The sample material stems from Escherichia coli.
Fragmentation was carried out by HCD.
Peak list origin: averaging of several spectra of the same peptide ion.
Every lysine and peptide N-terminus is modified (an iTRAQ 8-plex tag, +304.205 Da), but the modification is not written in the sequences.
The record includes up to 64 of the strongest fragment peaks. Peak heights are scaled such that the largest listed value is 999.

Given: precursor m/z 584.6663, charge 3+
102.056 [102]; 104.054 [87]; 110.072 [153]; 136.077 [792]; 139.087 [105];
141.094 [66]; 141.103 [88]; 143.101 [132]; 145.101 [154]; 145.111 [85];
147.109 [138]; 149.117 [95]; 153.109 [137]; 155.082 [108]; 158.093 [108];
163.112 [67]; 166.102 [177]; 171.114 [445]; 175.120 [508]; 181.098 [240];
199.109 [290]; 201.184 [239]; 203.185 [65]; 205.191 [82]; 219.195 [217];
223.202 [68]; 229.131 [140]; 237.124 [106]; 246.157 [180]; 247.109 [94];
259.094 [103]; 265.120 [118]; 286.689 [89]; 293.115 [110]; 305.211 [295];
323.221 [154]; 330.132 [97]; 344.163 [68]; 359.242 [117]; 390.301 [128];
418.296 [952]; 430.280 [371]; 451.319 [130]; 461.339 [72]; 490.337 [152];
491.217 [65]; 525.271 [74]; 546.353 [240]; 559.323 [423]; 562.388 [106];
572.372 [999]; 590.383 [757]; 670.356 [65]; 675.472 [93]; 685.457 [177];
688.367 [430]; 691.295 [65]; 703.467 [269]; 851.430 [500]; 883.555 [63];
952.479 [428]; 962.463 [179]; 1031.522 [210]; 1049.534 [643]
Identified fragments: 572.37 is b(3)-H2O | 418.30 is b(1) | 136.08 is imm. Y | 590.38 is b(3) | 1049.53 is y(9) | 175.12 is y(1) | 851.43 is y(7) | 171.11 is int. PT-CO | 688.37 is y(6) | 952.48 is y(8) | 559.32 is y(5) | 430.28 is y(4) | 305.21 is whole tag | 199.11 is int. PT | 703.47 is b(4) | 181.10 is int. PT-H2O | 1031.52 is y(9)-H2O | 246.16 is y(2) | 685.46 is b(4)-H2O | 229.13 is y(2)-NH3 | 390.30 is a(1) | 265.12 is int. TY | 359.24 is y(3) | 293.12 is int. YE | 158.09 is y(1)-NH3 | 237.12 is int. TY-CO | 562.39 is a(3) | 259.09 is int. EE | 102.06 is imm. E | 330.13 is int. EEA | 247.11 is int. TY-H2O | 675.47 is a(4) | 525.27 is y(9)^2 | 461.34 is a(2) | 491.22 is int. PTYE | 691.30 is int. PTYEEA | 670.36 is y(6)-H2O | 883.56 is b(6)-H2O
Putative IDs:
1. LATLPTYEEAIAR (99%)
Modifications: only the fixed ones | Calculated mass: 1750.9772 Da | Intensity explained: 77% | Bond coverage: 11 of 12 | From protein: Large ribosomal subunit protein uL10 (rplJ, P0A7J3)